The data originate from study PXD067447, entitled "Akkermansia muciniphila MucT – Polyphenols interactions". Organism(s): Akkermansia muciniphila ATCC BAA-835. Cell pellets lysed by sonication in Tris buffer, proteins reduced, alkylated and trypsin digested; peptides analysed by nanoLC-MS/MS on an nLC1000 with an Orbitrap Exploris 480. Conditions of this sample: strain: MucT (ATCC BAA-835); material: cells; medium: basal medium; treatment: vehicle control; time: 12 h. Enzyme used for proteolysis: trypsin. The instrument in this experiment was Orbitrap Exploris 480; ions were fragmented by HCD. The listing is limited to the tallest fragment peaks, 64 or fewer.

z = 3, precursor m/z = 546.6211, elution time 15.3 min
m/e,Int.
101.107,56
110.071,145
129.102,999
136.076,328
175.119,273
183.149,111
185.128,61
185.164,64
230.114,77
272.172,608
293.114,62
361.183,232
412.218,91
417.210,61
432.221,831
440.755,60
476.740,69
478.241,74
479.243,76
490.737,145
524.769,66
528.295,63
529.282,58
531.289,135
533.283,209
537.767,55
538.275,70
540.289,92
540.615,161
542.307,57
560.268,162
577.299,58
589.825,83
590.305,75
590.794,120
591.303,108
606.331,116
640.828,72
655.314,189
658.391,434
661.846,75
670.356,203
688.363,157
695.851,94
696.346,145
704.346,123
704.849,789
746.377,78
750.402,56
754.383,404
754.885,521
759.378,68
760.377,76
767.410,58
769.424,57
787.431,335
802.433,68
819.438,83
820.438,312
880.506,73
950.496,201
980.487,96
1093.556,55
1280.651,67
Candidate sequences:
* KTQSDKYELIAGER (confidence 0.99)
Chemical formula: C70H116N20O25; Share of listed intensity explained: 41%; Bond coverage: 9 of 13; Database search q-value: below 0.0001; Observed mass: 1636.841 Da; Residues whose order the peaks leave open: K1-Q3, S4-D5, G12-E13
Fragment assignments: a1 (101.107), imm. Y (136.076), y1 (175.119), int. IA (185.128), int. TQ (230.114), int. YE (293.114), y3 (361.183), b7-H2O++ (417.210), y4 (432.221), b8++ (490.737), y9-NH3++ (531.289), b9-H2O++ (538.275), parent-H2O+++ (540.615), b5 (560.268), y11++ (640.828), y6 (658.391), b6-H2O (670.356), b6 (688.363), y12-H2O++ (695.851), y12-NH3++ (696.346), y13-H2O++ (746.377), y7-H2O (769.424), y7 (787.431), y8 (950.496), b9 (1093.556), y11 (1280.651)